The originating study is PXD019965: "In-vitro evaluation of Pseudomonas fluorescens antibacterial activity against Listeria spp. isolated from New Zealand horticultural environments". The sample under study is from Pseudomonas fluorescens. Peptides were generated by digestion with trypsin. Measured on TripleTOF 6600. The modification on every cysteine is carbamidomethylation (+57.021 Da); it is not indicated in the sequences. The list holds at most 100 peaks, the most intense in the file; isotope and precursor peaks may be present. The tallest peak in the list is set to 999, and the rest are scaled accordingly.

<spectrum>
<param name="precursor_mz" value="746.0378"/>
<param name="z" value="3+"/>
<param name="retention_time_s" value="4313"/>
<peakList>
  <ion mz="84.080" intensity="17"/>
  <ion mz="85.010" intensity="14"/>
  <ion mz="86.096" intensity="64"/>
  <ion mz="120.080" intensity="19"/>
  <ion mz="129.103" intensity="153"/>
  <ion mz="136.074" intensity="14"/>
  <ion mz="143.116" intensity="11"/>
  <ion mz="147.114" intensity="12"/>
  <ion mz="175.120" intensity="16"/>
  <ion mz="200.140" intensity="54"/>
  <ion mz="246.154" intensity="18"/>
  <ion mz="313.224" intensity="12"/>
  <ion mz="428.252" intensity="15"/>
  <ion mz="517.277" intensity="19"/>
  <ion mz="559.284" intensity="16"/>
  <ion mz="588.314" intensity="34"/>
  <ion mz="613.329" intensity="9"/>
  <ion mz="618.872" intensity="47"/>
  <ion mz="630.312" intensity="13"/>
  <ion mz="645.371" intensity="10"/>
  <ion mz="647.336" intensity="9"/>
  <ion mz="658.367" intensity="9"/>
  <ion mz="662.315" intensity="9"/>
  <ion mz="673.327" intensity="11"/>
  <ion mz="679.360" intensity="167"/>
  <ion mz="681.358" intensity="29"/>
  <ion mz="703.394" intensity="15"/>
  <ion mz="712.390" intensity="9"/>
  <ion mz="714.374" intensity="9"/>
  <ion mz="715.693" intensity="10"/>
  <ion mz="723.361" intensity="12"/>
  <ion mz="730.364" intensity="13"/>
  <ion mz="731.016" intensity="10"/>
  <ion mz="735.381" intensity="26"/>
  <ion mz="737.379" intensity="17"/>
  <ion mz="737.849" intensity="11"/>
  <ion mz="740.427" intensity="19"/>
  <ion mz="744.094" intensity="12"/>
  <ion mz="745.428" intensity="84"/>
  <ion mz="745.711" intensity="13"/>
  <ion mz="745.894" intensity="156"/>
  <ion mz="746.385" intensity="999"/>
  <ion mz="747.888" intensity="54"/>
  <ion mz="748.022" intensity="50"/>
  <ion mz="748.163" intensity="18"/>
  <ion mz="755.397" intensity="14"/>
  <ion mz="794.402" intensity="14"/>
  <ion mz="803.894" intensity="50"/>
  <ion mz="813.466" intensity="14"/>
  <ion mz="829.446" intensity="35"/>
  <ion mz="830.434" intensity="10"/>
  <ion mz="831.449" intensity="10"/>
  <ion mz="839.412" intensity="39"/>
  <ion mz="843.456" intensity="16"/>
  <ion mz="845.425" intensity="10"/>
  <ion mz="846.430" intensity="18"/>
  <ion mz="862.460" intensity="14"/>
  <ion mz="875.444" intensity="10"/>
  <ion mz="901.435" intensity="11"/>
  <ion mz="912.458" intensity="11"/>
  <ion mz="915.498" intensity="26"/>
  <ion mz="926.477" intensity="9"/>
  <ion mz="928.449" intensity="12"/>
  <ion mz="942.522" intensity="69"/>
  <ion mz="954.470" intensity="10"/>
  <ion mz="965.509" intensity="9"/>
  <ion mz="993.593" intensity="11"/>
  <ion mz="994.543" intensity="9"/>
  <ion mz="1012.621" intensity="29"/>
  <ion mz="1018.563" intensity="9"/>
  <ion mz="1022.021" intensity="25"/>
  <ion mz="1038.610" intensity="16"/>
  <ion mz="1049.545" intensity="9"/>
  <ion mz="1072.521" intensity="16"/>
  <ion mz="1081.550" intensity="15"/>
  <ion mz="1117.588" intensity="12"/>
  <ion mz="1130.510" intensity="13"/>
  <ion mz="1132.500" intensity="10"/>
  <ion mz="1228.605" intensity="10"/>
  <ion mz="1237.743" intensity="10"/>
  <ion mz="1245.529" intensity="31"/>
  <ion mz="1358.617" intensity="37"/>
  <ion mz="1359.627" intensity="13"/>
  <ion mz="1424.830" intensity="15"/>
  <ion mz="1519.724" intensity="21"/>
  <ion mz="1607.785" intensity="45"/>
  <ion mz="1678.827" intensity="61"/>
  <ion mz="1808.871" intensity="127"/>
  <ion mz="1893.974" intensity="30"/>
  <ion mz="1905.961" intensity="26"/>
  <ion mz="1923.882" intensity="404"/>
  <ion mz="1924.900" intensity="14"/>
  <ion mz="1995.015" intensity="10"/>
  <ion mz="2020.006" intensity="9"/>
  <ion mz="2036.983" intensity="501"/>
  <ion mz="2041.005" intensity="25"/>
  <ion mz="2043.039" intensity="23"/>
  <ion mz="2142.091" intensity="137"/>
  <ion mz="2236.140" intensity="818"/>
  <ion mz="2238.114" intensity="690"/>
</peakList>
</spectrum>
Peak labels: Imm-K-NH3 (84.080) | Imm-L/I (86.096) | Imm-Y (136.074) | y1 (175.120) | b2 (200.140) | b3 (313.224) | b4 (428.252) | b5 (559.284) | y5 (679.360) | y6 (794.402) | y13++ (803.894) | y14++ (839.412) | b16-H2O++ (875.444) | b9 (928.449) | y12 (1519.724) | y15 (1808.871) | y16 (1923.882) | y16 isotope (1924.900) | y17 (2036.983)
Leading candidate: AKIDMASPNMNLRDPIMYR
Assignment confidence: 99%
Mods: none | Elemental formula: C95H158N28O28S3 | Matched intensity: 26% | Bond coverage: 10 of 18 | Precursor neutral mass: 2235.092 Da | Residues the ladder does not order: A1-K2, P8-N9, M10-R13, P15-Y18